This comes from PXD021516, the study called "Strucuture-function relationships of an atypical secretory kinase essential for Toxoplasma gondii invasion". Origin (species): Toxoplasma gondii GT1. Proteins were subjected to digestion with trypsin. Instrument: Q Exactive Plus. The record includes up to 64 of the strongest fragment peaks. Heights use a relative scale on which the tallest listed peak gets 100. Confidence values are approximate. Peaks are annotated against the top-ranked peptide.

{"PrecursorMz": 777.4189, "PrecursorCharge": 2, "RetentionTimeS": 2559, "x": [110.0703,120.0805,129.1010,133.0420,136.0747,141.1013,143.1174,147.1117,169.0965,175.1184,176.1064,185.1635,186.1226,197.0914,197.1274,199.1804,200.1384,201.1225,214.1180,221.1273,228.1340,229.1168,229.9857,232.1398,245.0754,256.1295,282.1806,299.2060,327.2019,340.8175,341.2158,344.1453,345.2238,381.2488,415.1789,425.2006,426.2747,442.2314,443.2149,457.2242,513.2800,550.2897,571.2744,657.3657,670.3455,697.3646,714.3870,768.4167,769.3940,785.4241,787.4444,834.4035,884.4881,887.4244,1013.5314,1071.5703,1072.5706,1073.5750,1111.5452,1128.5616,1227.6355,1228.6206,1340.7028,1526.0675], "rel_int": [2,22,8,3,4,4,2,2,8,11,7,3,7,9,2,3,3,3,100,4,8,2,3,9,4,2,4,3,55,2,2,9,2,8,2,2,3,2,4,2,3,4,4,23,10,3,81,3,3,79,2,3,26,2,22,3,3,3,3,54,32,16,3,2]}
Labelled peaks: 175.1184 [y1 +R]; 232.1398 [y2 +G]; 345.2238 [y3 +L]; 657.3657 [y6 +PTN]; 714.3870 [y7 +G]; 785.4241 [y8 +A]; 884.4881 [y9 +V]; 1013.5314 [y10 +E]; 1128.5616 [y11 +D]; 1227.6355 [y12 +V]; 1340.7028 [y13 +I]; 214.1180 [b2 +VN]; 327.2019 [b3 +I]; 426.2747 [b4 +V]; 670.3455 [b6 +DE]; 697.3646 [y7-17]; 197.0914 [b2-17]; 186.1226 [a2]; 299.2060 [a3]; 768.4167 [p-18(2+)]; 200.1384 [int(NI-28)]; 201.1225 [int(EV-28)]; 228.1340 [int(NI)]; 229.1168 [int(EV)]; 245.0754 [int(DE)]; 256.1295 [int(GPT)]; 344.1453 [int(VDE)]; 415.1789 [int(DEVA)]; 442.2314 [int(NIVD)]; 443.2149 [int(VDEV)]
Possible identities: {"VNIVDEVAGPTNLGR": "confident"}
Modified residues: none
Elemental formula: C66H112N20O23
Calculated monoisotopic mass: 1552.8209 Da
Share of listed intensity explained: 80%
Backbone bonds with an ion: 11 of 14
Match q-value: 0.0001
Species: Toxoplasma gondii
Order not fixed by the main ion series: V1-N2, P10-N12